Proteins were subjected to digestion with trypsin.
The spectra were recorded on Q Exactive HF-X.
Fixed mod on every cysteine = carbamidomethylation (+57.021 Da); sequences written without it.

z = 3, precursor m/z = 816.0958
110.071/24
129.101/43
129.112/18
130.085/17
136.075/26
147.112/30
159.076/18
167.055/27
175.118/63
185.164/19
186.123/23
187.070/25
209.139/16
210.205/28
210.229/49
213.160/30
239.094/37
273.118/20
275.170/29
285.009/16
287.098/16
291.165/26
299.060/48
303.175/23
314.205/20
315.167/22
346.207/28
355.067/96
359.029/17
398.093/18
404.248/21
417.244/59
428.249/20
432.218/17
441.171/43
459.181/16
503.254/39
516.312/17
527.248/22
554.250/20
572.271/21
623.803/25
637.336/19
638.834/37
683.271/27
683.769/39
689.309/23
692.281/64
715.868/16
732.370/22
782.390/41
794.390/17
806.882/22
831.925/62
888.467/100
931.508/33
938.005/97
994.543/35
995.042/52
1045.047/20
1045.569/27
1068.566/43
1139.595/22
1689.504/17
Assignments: 147.112 [y1+ +K] | 275.170 [y3+ +GA] | 346.207 [y4+ +A] | 417.244 [y5+ +A] | 516.312 [y6+ +V] | 931.508 [y10+] | 1068.566 [y11+ +H] | 1139.595 [y12+ +A] | 638.834 [y13++ +H] | 782.390 [y16++ +TAD] | 831.925 [y17++ +V] | 888.467 [y18++ +I] | 938.005 [y19++ +V] | 994.543 [y20++ +L] | 187.070 [b2+ +AD] | 459.181 [b5+ +GNT] | 572.271 [b6+ +L] | 129.101 [y1-H2O+] | 130.085 [y1-NH3+] | 441.171 [b5-H2O+] | 554.250 [b6-H2O+] | 159.076 [a2+] | 185.164 [LV-CO internal] | 213.160 [LV internal] | 273.118 [GNT internal] | 287.098 [DGN internal] | 314.205 [TLV internal] | 428.249 [NTLV internal] | 110.071 [imm H] | 995.042 [y20++ 13C]
Shortlist:
- ADGNTLVIVTADHAHSSQIVAAGAK (confidence 0.99)
Modifications: none
Chemical formula: C104H172N32O36
Theoretical neutral mass: 2445.2612 Da
Share of listed intensity explained: 51%
Cleavages seen: 15 of 24